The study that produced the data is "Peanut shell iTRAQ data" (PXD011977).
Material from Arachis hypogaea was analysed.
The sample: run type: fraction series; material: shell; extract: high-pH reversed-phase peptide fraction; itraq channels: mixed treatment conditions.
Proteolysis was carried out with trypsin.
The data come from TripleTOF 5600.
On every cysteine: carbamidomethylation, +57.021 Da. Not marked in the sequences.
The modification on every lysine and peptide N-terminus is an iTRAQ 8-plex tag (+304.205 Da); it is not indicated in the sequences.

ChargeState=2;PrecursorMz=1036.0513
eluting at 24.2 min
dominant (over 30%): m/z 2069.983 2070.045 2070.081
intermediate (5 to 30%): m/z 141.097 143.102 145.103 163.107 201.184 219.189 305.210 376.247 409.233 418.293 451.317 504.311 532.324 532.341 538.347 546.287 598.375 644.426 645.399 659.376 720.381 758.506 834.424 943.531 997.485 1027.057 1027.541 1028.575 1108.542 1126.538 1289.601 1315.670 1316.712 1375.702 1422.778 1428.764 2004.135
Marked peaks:
451.317: y1 +K
376.247: b1 +A
504.311: b2 +Q
720.381: b4 +SE
834.424: b5 +N
997.485: b6 +Y
1126.538: b7 +E
1289.601: b8 +Y
1027.057: precursor-H2O 2+
1027.541: precursor-NH3 2+
305.210: intact tag
Peptide call: AQSENYEYLAFK
Assignment confidence: 99%
Modifications: only the fixed ones; Mass error: -0.1 ppm; Matched intensity: 19%; Backbone bonds with an ion: 8 of 11; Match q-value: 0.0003